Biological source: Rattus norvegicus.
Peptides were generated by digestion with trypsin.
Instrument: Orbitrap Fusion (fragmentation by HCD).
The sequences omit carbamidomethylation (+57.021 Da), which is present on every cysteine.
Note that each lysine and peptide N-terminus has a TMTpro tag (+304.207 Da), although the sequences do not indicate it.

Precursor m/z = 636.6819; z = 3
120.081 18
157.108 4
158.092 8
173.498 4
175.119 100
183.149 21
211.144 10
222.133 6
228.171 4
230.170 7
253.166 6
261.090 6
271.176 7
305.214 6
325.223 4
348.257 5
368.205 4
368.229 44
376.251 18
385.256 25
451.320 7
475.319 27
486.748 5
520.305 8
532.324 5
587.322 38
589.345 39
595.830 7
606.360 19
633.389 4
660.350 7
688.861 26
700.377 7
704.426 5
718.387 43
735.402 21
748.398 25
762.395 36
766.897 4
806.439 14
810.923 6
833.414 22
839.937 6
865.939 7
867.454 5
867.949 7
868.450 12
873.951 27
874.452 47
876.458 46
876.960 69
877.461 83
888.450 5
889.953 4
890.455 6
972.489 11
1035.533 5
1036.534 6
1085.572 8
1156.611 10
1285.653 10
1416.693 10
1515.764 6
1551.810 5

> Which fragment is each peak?
y1 +R at 175.119; y3 +PI at 385.256; y4 +F at 532.324; y5 +G at 589.345; y6 +E at 718.387; y7 +D at 833.414; y10²⁺ +ALR at 587.322; y13²⁺ +VME at 766.897; b1 +A at 376.251; b2 +V at 475.319; b3 +M at 606.360; b4 +E at 735.402; b5 +A at 806.439; b8²⁺ +LRD at 595.830; b9²⁺ +E at 660.350; b10²⁺ +G at 688.861; b11²⁺ +F at 762.395; b12²⁺ +P at 810.923; y1-H2O at 157.108; y1-NH3 at 158.092; y2-NH3 at 271.176; y3-NH3 at 368.229; y6-H2O at 700.377; y8-NH3 at 972.489; y8-NH3²⁺ at 486.748; y9-NH3 at 1085.572; y10-NH3 at 1156.611; y11-NH3 at 1285.653; y12-NH3 at 1416.693; y13-NH3 at 1515.764; a1 at 348.257; int(PI-CO) at 183.149; int(PI) at 211.144; int(ME) at 261.090; Imm-F at 120.081; cleaved tag at 305.214

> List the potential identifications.
AVMEALRDEGFPIR
Confidence in the match: 99%

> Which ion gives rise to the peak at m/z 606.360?
The peak at m/z 606.360 is assigned to b3, which represents the first 3 residues (AVM), charge 1+.

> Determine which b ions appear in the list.
b1, b2, b3, b4, b5, b8, b9, b10, b11 and b12.